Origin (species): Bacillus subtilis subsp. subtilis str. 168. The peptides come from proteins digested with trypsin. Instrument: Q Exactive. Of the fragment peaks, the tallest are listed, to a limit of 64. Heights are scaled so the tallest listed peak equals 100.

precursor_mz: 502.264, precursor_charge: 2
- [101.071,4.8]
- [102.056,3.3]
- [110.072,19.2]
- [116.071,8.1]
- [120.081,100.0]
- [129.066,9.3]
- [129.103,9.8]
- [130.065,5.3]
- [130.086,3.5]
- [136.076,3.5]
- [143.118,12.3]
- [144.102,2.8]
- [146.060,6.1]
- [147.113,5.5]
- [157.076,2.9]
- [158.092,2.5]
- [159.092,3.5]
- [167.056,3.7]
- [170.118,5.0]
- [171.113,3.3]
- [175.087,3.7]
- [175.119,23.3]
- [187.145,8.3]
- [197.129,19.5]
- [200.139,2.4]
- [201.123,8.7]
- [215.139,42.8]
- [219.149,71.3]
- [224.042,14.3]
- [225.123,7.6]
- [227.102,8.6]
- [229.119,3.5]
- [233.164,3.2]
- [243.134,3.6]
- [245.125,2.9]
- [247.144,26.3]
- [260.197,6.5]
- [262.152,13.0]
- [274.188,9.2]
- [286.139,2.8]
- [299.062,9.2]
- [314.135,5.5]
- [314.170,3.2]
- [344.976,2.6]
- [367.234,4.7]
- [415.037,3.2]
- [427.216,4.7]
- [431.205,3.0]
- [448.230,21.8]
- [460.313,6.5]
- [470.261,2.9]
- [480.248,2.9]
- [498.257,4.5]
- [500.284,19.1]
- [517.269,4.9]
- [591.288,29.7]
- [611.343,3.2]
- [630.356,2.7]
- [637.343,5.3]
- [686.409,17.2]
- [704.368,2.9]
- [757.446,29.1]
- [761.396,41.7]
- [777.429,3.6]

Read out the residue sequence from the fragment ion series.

For the precursor at m/z 502.264 in charge state 2+, the neutral mass is 1002.513 Da.

y series, C-terminal end first, starting from the mass of water plus a proton (19.018):
y1 175.119: +156.101 = R
y2 262.152: +87.033 = S
y3 448.230: +186.078 = W
y4 591.288: +143.058 = E(+14.02)
y5 704.368: +113.080 = L/I
y6 761.396: +57.028 = G
Taking the last y ion from MH+ leaves 242.12 = a gap that fits E + L/I, or K + N (order open)

Putting the steps together: {242.12}GLE(me)WSR. This is not a full sequence. Mass does not tell L from I, so L stands for either.

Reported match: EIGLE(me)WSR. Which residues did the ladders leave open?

- EI: calculated 242.127, observed 242.12
Whole peptide: calculated 1002.513 Da, measured 1002.513.

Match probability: 90%
What each peak is: 102.056 a1, 158.092 y1-NH3, 159.092 imm(W), 175.119 y1, 215.139 a2, 225.123 b2-H2O, 243.134 b2, 245.125 y2-NH3, 262.152 y2, 314.170 internal GLE(me), 431.205 y3-NH3, 448.230 y3, 591.288 y4, 704.368 y5, 761.396 y6